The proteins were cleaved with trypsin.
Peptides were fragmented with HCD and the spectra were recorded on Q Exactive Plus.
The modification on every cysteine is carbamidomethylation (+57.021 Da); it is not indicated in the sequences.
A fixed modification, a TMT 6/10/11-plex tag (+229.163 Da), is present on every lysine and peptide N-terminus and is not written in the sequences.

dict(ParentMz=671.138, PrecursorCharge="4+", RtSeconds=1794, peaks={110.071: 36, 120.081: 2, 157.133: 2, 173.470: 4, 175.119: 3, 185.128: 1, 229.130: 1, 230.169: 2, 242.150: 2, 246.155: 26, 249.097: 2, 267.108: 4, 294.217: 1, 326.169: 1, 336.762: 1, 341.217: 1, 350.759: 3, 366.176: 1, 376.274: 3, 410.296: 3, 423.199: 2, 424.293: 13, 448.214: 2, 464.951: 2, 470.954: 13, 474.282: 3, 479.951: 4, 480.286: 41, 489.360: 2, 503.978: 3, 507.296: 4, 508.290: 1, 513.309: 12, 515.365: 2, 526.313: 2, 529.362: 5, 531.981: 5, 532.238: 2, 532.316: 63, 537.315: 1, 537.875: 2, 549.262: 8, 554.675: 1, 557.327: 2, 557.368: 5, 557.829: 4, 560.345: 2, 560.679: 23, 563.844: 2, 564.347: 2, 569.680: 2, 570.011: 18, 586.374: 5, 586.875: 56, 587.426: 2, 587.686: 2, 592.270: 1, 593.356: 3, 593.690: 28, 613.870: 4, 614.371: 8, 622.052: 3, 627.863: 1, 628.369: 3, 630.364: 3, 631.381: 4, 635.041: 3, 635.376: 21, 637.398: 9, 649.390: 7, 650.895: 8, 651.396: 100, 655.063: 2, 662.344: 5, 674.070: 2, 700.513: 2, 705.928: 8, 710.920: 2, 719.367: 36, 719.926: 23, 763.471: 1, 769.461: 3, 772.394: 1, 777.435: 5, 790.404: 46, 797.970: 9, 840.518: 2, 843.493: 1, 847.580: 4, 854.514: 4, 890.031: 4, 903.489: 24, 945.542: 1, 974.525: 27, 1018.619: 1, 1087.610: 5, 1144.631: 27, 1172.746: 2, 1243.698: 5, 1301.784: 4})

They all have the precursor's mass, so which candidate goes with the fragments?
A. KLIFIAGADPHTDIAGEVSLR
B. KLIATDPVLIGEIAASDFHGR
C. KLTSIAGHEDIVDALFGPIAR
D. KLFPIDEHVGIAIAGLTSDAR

Result: D, KLFPIDEHVGIAIAGLTSDAR.

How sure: almost certain
Peak identities: 175.119 (y1) | 246.155 (y2) | 448.214 (y4) | 549.262 (y5) | 662.344 (y6) | 719.367 (y7) | 790.404 (y8) | 903.489 (y9) | 974.525 (y10) | 1087.610 (y11) | 1144.631 (y12) | 1243.698 (y13) | 587.426 (b1) | 294.217 (b1^2) | 700.513 (b2) | 350.759 (b2^2) | 847.580 (b3) | 424.293 (b3^2) | 529.362 (b5^2) | 1172.746 (b6) | 586.875 (b6^2) | 1301.784 (b7) | 651.396 (b7^2) | 719.926 (b8^2) | 480.286 (b8^3) | 769.461 (b9^2) | 513.309 (b9^3) | 797.970 (b10^2) | 532.316 (b10^3) | 854.514 (b11^2) | 570.011 (b11^3) | 890.031 (b12^2) | 593.690 (b12^3) | 631.381 (b13^3) | 655.063 (b14^3) | 674.070 (b15^3) | 229.130 (y2-17) | 532.238 (y5-17) | 772.394 (y8-18) | 710.920 (b8-18^2) | 157.133 (internal-IA-28) | 185.128 (internal-IA) | 242.150 (internal-GIA) | 249.097 (internal-EH-18) | 267.108 (internal-EH) | 326.169 (internal-PID) | 341.217 (internal-VGIA) | 366.176 (internal-EHV) | 423.199 (internal-EHVG) | 592.270 (internal-PIDEH) | 110.071 (immonium H) | 120.081 (immonium F) | 230.169 (whole tag)